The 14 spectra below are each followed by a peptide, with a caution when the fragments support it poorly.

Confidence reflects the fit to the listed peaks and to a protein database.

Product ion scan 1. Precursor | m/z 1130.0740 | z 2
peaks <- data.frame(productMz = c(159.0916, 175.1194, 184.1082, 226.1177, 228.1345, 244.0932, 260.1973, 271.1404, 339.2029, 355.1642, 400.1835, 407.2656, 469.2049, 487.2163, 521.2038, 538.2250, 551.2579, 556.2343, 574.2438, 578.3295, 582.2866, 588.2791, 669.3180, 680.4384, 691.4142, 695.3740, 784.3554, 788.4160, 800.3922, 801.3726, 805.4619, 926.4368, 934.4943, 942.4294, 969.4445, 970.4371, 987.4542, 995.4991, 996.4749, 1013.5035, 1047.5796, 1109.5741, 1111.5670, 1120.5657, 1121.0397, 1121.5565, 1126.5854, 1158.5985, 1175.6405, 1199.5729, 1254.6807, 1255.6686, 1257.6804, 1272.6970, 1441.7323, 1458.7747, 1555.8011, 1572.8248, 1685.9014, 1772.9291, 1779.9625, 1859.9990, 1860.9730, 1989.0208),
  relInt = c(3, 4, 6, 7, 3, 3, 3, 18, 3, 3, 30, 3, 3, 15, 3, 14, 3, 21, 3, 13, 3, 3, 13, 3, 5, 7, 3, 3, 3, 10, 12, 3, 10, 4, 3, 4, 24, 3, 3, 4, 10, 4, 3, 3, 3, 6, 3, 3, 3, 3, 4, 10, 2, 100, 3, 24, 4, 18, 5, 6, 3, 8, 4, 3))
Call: [Carbamidomethyl]-VNESSLNWPQLENIGNFIK (likely, 65%)
Explained peaks: {"imm(W)": 159.09, "int. PQ": 226.12, "int. LN": 228.13, "int. NE": 244.09, "y2": 260.20, "b2": 271.14, "int. PQL": 339.20, "b3": 400.18, "y3": 407.27, "b4-H2O": 469.20, "b4": 487.22, "b5-H2O": 556.23, "b5": 574.24, "y5": 578.33, "int. PQLEN": 582.29, "b6-H2O": 669.32, "y6": 691.41, "int. PQLENI": 695.37, "b7-NH3": 784.36, "b7": 801.37, "y7": 805.46, "y8": 934.49, "b8-H2O": 969.44, "b8-NH3": 970.44, "b8": 987.45, "y9": 1047.58, "p-NH3^2+": 1121.56, "y10": 1175.64, "y11-H2O": 1254.68, "y11-NH3": 1255.67, "y11": 1272.70, "y12-NH3": 1441.73, "y12": 1458.77, "y13-NH3": 1555.80, "y13": 1572.82, "y14": 1685.90, "y15": 1772.93, "y17": 1989.02}

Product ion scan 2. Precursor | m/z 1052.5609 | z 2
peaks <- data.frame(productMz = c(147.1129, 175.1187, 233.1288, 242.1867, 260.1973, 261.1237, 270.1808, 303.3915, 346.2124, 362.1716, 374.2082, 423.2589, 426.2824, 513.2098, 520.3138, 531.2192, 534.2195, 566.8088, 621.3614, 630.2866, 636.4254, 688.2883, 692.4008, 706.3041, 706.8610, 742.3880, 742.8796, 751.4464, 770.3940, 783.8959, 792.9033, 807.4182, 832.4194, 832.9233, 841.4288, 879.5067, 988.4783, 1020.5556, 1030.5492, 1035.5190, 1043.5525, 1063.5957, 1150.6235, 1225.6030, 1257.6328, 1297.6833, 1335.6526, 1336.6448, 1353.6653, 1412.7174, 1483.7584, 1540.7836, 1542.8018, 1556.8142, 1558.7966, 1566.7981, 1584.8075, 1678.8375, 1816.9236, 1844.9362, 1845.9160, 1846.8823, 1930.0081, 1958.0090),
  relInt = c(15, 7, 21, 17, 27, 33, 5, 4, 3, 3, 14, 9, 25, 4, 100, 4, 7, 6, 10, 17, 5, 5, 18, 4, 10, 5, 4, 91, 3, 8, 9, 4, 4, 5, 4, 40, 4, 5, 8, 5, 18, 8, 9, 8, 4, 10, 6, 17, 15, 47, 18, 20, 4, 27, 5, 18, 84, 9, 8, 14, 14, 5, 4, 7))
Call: [Carbamidomethyl]-VIRPLDQPSSFDATPYIK (toss-up, 60%)
Explained peaks: {"y1": 147.11, "int. PY-CO": 233.13, "a2": 242.19, "y2": 260.20, "int. PY": 261.12, "b2": 270.18, "int. TPY": 362.17, "int. PYI": 374.21, "y3": 423.26, "b3": 426.28, "y4": 520.31, "int. PSSFD": 534.22, "b10-H2O^2+": 566.81, "y5": 621.36, "b5": 636.43, "y6": 692.40, "b12^2+": 706.86, "b13^2+": 742.39, "b6": 751.45, "b14-H2O^2+": 783.90, "b14^2+": 792.90, "y7": 807.42, "b15-H2O^2+": 832.42, "b15-NH3^2+": 832.92, "b15^2+": 841.43, "b7": 879.51, "p-H2O^2+": 1043.55, "b9": 1063.60, "b10": 1150.62, "y11": 1225.60, "b11": 1297.68, "y12-H2O": 1335.65, "y12-NH3": 1336.64, "y12": 1353.67, "b12": 1412.72, "b13": 1483.76, "a14": 1556.81, "b14-H2O": 1566.80, "b14": 1584.81, "y15": 1678.84, "y16-H2O": 1816.92, "b16": 1844.94, "y17-H2O": 1930.01, "b17": 1958.01}

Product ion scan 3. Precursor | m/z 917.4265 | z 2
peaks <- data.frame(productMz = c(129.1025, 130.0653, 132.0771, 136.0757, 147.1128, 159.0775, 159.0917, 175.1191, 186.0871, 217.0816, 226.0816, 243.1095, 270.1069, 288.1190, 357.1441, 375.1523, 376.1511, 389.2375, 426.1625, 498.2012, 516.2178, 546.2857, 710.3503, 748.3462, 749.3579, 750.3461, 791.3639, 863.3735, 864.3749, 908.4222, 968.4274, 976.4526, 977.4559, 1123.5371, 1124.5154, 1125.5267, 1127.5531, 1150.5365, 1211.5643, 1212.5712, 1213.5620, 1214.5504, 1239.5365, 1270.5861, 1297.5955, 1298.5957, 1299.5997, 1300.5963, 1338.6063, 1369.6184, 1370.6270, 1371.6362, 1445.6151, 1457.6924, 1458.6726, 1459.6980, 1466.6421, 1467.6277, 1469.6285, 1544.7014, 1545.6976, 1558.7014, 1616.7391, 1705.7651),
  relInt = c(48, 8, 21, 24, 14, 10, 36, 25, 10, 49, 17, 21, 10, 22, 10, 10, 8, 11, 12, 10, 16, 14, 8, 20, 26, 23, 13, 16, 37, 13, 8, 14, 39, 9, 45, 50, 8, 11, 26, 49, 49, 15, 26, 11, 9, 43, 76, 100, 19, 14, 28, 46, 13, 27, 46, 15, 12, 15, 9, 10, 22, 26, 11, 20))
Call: KFGYVDFE[Carbamidomethyl]SAEDLEK (likely, 65%); KFGYVDFESAE[Carbamidomethyl]DLEK (long shot, 5%)
Too few site-determining ions to place the modification firmly.
Explained peaks (top candidate): {"y1-H2O": 129.10, "imm(Y)": 136.08, "y1": 147.11, "y3": 389.24, "b6": 710.35, "y7": 791.36, "p-H2O^2+": 908.42, "y8": 977.46, "y9": 1124.52, "y9 M+1": 1125.53, "y10": 1239.54, "y11": 1338.61, "b12": 1445.62, "b13": 1558.70, "y14": 1705.77}

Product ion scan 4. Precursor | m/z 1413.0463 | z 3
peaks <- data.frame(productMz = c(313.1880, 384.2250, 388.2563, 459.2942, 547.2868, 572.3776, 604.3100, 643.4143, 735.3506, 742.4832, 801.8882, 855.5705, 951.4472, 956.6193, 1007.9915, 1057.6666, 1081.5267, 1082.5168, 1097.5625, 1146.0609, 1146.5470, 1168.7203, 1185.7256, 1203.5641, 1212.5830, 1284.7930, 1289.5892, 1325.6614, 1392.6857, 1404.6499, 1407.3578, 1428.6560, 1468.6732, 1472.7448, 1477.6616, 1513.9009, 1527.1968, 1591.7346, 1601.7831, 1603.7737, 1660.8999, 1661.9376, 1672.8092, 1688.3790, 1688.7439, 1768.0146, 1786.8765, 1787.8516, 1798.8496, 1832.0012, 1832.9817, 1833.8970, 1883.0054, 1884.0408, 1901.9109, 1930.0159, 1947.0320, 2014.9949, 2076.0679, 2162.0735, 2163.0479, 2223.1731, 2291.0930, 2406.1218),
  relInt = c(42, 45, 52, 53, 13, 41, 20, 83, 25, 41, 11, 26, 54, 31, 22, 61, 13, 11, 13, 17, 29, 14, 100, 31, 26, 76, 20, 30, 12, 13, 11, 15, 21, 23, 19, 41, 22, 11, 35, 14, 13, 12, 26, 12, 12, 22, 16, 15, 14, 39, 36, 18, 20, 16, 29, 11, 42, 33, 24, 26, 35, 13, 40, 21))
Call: AIQAYGMKPHDIFEANDLFEN[Deamidated]GNM[Oxidation]TQVQTTLVALAGLAK (very likely, 95%)
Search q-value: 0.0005
Explained peaks: {"b3": 313.19, "b4": 384.23, "y4": 388.26, "y5": 459.29, "b5": 547.29, "y6": 572.38, "b6": 604.31, "y7": 643.41, "b7": 735.35, "y8": 742.48, "y9": 855.57, "b17^2+": 951.45, "y10": 956.62, "b18^2+": 1007.99, "y11": 1057.67, "b19^2+": 1081.53, "b10": 1097.56, "b20^2+": 1146.06, "y12": 1185.73, "b21^2+": 1203.56, "b11": 1212.58, "y13": 1284.79, "b12": 1325.66, "p-NH3^3+": 1407.36, "b13": 1472.74, "y15": 1513.90, "b14": 1601.78, "b15": 1672.81, "b16": 1786.88, "y18": 1832.00, "b17": 1901.91, "y19-NH3": 1930.02, "y19": 1947.03, "b18": 2014.99, "y20": 2076.07, "b19": 2162.07, "b20": 2291.09, "b21": 2406.12}

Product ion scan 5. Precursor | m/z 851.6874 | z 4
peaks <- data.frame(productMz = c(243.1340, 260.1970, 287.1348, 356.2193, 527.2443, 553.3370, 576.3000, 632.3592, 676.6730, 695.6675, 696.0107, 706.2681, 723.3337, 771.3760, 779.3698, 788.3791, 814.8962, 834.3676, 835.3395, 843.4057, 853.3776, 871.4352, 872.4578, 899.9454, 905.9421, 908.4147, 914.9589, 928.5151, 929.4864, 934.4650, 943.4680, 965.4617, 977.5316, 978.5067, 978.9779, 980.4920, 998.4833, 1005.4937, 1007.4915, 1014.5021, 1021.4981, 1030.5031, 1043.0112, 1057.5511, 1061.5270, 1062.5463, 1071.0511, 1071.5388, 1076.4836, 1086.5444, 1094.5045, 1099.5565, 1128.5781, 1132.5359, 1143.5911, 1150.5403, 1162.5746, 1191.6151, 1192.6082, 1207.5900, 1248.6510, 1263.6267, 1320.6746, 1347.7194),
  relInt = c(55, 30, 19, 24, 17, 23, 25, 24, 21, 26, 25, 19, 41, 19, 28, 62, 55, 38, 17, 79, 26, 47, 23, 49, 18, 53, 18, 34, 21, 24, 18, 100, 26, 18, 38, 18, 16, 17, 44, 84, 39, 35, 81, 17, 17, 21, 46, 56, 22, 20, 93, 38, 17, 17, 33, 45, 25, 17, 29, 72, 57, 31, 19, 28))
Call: [Carbamidomethyl]-IVKPNGEKPDEFESGISQALLELEM[Oxidation]NSDLK (long shot, 15%); IVKPNGEKPDE[Carbamidomethyl]FESGISQALLELEM[Oxidation]NSDLK (long shot, 5%); IVKPNGEKPDEFE[Carbamidomethyl]SGISQALLELEM[Oxidation]NSDLK (long shot, 5%); IVKPNGE[Carbamidomethyl]KPDEFESGISQALLELEM[Oxidation]NSDLK (long shot, 5%)
Too few site-determining ions to place the modification firmly.
Explained peaks (top candidate): {"y2": 260.20, "int. SQA": 287.13, "int. LLE": 356.22, "y5": 576.30, "y6": 723.33, "y7-CH4SO": 788.38, "y7-H2O": 834.37, "b17-NH3^2+": 934.47, "b25^3+": 943.47, "y8": 965.46, "b18-NH3^2+": 998.48, "y9-CH4SO": 1030.50, "y19-H2O^2+": 1061.53, "b29^3+": 1086.54, "y9": 1094.50, "y10-CH4SO": 1143.59, "y10": 1207.59, "y11": 1320.67}

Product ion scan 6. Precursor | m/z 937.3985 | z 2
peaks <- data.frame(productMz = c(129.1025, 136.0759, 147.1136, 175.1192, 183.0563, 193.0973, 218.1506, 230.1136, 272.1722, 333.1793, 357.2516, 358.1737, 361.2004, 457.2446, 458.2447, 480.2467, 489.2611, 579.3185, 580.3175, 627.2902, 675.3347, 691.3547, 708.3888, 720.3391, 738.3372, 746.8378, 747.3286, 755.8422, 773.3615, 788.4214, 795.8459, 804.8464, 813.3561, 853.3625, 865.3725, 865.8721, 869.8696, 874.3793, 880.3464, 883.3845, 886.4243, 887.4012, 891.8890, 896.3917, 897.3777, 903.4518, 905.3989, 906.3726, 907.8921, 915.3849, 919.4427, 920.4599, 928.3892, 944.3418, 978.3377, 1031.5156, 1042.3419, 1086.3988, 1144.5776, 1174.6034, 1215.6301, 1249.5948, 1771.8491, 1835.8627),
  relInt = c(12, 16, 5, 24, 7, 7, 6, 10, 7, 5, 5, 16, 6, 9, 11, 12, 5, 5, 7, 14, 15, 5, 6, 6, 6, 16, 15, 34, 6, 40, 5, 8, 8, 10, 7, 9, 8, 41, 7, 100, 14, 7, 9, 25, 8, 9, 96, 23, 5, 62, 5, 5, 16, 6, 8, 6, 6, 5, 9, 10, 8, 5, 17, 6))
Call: M[Oxidation]TDQEAIQDLWQWR plus a potassium ion in place of a proton (+37.956 Da), site not determined (very likely, 90%)
Explained peaks: {"y1": 175.12, "y2": 361.20, "y3": 489.26, "y4": 675.33, "y5": 788.42, "y12-NH3^2+": 804.85, "y12^2+": 813.36, "y6-NH3": 886.42, "y6": 903.45, "p-CH4SO^2+": 905.40, "p-H2O^2+": 928.39, "y7": 1031.52, "b9": 1086.40, "y8": 1144.58, "y9": 1215.63}

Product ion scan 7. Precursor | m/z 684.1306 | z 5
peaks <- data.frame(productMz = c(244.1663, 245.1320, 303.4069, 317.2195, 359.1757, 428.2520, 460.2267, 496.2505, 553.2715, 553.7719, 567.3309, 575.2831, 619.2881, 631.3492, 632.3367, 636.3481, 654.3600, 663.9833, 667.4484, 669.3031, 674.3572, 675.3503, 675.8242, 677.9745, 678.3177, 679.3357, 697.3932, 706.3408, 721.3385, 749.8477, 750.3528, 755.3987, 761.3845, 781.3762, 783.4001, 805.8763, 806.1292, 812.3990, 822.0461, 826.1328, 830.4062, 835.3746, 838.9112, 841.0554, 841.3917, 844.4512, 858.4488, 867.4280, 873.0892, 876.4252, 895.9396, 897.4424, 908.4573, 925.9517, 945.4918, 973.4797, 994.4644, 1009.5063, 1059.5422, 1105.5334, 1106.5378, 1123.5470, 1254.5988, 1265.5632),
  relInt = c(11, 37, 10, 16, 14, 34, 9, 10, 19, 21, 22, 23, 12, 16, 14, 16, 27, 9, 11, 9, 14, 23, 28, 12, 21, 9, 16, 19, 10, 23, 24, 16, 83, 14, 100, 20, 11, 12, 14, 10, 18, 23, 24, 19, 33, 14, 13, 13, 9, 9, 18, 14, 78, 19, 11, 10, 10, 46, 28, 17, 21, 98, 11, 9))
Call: VVRPDSELGERPPEDNQSFQYDH[Carbamidomethyl]EAFLGK (toss-up, 50%); VVRPDSELGERPPEDNQSFQYDHE[Carbamidomethyl]AFLGK (long shot, 20%)
Too few site-determining ions to place the modification firmly.
Explained peaks (top candidate): {"y3": 317.22, "b5": 567.33, "y15^3+": 619.29, "b6-H2O": 636.35, "b6": 654.36, "y11^2+": 706.34, "y12^2+": 749.85, "y12^2+ M+1": 750.35, "b7": 783.40, "y20^3+": 822.05, "b15-NH3^2+": 830.41, "b15^2+": 838.91, "y21^3+": 841.06, "y21^3+ M+1": 841.39, "y7": 858.45, "b16^2+": 895.94, "y8": 973.48, "y28^3+": 1106.54}

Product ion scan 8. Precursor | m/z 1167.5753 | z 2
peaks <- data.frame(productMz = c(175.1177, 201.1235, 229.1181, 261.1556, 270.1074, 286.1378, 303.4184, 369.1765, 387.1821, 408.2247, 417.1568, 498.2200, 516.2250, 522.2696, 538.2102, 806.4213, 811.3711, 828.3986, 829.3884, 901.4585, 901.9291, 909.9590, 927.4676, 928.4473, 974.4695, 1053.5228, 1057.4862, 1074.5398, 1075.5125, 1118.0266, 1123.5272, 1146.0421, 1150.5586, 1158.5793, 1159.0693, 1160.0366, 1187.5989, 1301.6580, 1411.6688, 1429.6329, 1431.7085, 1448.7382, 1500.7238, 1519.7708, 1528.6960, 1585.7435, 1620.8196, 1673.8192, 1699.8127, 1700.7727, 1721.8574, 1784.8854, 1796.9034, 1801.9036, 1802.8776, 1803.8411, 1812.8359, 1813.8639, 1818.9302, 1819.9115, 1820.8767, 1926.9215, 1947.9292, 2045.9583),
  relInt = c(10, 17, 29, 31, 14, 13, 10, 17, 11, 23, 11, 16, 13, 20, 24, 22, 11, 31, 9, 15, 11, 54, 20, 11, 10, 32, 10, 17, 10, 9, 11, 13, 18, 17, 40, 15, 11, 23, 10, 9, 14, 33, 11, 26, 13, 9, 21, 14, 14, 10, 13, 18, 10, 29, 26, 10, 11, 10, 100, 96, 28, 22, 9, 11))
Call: no confident match

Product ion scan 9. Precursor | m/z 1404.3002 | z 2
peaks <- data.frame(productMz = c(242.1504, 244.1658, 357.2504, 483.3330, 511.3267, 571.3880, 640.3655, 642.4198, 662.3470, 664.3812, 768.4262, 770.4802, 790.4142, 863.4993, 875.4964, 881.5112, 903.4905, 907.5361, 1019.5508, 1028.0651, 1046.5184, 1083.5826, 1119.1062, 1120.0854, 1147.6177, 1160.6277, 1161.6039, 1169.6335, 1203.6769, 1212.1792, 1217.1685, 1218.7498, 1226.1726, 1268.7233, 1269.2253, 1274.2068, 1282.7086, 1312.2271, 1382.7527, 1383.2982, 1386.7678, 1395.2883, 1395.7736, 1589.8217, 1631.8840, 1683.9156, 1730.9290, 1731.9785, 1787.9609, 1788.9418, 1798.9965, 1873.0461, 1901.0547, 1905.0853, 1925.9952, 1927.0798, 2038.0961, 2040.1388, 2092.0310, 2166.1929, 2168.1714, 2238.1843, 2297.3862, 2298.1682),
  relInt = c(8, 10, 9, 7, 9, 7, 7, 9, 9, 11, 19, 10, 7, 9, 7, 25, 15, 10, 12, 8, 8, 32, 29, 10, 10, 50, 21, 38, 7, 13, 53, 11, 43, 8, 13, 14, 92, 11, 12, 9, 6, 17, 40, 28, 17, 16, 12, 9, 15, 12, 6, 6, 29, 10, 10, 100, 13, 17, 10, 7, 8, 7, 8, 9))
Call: ALGLGVEQLPVVFEDVVLHQATILPK with a sodium ion in place of a proton (+21.982 Da); the site is not settled (very likely, 90%)
Explained peaks: {"b3": 242.15, "y2": 244.17, "y3": 357.25, "a6": 483.33, "b6": 511.33, "y5": 571.39, "b7": 640.37, "y6": 642.42, "b8": 768.43, "y7": 770.48, "b9-H2O": 863.50, "b9": 881.51, "y8": 907.54, "b19^2+": 1019.55, "b20^2+": 1083.58, "b21^2+": 1119.11, "b22-H2O^2+": 1160.63, "b22^2+": 1169.63, "b23-H2O^2+": 1217.17, "y11": 1218.75, "b23^2+": 1226.17, "b24-NH3^2+": 1274.21, "b24^2+": 1282.71, "y24^2+": 1312.23, "p-H2O^2+": 1395.29, "p-NH3^2+": 1395.77, "b15": 1589.82, "y14": 1631.88, "y15": 1730.93, "b17": 1787.96, "a18": 1873.05, "b18": 1901.05, "y17": 1927.08, "b19": 2038.10, "y18": 2040.14, "b20": 2166.19}

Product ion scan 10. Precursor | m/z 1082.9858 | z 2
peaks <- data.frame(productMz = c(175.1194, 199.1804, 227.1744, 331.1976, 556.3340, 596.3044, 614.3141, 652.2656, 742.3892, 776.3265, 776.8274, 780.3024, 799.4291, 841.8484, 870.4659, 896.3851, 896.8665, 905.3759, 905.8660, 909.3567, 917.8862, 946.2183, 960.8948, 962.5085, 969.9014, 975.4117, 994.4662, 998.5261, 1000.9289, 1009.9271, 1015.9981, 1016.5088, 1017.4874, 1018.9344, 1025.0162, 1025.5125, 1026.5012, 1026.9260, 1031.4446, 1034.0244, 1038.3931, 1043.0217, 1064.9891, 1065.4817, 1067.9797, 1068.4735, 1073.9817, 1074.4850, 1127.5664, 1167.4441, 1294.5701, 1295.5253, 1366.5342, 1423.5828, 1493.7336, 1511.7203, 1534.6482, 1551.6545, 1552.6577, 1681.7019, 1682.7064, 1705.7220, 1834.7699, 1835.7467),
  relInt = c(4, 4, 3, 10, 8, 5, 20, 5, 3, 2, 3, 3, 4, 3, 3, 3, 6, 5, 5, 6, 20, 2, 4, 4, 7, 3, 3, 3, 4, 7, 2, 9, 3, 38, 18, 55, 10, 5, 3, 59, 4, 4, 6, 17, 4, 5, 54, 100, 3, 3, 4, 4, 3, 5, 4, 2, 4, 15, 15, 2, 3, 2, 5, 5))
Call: ILEQEEEEEQAGKPGEPSK plus a potassium ion in place of a proton (+37.956 Da), site not determined (very likely, 90%)
Explained peaks: {"a2": 199.18, "b2": 227.17, "y3": 331.20, "y6": 614.31, "b13^2+": 776.33, "y14^2+": 776.83, "y8": 799.43, "y9": 870.47, "y16-H2O^2+": 896.39, "y16-NH3^2+": 896.87, "y16^2+": 905.38, "b7": 909.36, "b16^2+": 917.89, "y17-H2O^2+": 960.89, "y17^2+": 969.90, "y10": 998.53, "b18-H2O^2+": 1000.93, "b18^2+": 1009.93, "b8": 1038.39, "p-H2O^2+": 1073.98, "p-NH3^2+": 1074.49, "y11": 1127.57, "b9": 1167.44, "b11": 1366.53, "b13-NH3": 1534.65, "b13": 1551.65, "y14": 1552.66, "y15": 1681.70, "y15 M+1": 1682.71, "b15": 1705.72, "b16": 1834.77}

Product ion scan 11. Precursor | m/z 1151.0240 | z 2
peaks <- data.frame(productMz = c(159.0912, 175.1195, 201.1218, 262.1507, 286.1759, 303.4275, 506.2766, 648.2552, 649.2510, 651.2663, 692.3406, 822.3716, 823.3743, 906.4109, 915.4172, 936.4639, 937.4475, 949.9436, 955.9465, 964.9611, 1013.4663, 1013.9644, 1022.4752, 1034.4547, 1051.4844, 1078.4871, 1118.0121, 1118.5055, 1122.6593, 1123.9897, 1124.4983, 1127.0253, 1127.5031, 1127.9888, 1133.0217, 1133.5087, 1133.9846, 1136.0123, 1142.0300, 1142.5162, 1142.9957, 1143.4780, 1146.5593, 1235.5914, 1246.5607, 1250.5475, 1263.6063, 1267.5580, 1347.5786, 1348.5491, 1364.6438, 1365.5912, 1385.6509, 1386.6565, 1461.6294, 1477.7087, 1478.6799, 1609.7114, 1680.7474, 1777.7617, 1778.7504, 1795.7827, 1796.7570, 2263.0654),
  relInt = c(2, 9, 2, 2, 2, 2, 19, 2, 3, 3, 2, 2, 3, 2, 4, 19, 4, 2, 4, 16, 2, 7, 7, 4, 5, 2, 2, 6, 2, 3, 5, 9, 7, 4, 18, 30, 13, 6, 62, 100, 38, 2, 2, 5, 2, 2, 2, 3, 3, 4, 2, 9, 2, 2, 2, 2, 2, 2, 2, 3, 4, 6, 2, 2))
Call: unidentified

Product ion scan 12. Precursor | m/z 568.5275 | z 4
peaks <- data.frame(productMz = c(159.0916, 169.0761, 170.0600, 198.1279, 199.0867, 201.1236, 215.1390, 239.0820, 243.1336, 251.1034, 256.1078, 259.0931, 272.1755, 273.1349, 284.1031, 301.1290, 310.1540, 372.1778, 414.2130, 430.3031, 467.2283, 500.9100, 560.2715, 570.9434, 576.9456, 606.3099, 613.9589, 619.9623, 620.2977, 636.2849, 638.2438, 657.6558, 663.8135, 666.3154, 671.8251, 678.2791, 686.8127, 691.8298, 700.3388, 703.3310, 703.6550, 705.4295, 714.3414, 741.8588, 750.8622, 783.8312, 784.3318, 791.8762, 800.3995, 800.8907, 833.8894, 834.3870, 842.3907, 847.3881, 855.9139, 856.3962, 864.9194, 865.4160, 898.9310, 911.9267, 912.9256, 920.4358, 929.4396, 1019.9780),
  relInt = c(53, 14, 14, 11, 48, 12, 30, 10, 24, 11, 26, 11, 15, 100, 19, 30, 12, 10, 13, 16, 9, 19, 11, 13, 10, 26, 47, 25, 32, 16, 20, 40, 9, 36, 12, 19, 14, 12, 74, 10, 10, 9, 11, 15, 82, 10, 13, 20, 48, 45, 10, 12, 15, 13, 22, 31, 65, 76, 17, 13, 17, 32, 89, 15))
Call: unknown

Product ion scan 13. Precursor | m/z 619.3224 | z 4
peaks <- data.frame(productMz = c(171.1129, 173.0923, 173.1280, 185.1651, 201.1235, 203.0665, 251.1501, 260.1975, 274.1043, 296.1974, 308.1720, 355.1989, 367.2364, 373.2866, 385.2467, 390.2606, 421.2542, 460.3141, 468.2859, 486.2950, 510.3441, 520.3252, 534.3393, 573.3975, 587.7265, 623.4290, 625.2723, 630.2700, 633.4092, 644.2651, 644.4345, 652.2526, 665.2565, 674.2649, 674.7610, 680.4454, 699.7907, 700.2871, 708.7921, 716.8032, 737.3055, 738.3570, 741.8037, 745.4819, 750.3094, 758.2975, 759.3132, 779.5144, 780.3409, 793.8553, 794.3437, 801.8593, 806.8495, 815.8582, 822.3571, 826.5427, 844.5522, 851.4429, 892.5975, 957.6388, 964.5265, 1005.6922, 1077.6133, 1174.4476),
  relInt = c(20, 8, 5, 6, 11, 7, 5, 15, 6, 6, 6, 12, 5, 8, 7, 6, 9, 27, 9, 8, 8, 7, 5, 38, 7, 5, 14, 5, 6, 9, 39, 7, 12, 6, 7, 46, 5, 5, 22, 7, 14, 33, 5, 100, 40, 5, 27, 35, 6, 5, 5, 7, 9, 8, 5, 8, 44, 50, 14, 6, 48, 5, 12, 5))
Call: AVSDASAGDYGSAIETLVTAISLIK with a sodium ion in place of a proton (+21.982 Da) (unlocalised) (toss-up, 40%)
Explained peaks: {"b2": 171.11, "y2": 260.20, "int. SDA": 274.10, "int. LVTA": 385.25, "y4": 460.31, "y5": 573.40, "y6": 644.43, "y7": 745.48, "y8-H2O": 826.54, "y8": 844.55, "y9": 957.64}

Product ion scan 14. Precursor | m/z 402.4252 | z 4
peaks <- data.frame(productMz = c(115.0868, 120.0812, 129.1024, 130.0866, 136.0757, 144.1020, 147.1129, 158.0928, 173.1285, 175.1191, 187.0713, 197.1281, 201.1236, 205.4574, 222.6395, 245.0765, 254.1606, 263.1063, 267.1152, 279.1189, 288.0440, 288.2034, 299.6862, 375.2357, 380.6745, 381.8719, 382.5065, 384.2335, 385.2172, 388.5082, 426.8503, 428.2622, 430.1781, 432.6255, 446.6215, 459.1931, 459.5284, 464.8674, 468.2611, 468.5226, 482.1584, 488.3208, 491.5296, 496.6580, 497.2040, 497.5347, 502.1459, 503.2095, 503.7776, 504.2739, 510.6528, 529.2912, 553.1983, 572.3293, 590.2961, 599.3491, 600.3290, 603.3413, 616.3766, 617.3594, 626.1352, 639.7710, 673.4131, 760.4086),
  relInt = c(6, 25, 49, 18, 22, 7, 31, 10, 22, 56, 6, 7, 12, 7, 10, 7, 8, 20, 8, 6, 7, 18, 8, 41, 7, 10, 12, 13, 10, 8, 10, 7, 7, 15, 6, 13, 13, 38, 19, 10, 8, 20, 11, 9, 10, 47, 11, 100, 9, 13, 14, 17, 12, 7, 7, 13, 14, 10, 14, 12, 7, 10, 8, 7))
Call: VDNDENEHQLSLR plus a calcium ion in place of two protons (+37.947 Da), site not determined (very likely, 90%)
Explained peaks: {"y1-NH3": 158.09, "y1": 175.12, "y2": 288.20, "y5-H2O^2+": 299.69, "y3": 375.24, "y9^3+": 388.51, "y10^3+": 426.85, "y11^3+": 464.87, "y4": 488.32, "y12^3+": 503.21, "y5-NH3": 599.35, "y5": 616.38, "y10^2+": 639.77}

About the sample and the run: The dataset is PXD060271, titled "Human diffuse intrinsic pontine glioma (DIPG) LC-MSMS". Sample species: Homo sapiens. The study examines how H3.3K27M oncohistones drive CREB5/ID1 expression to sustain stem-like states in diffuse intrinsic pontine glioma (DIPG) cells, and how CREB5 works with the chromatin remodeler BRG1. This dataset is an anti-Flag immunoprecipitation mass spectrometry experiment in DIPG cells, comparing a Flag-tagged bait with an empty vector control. Digestion enzyme: trypsin. Instrument: Q Exactive HF; fragmentation: HCD.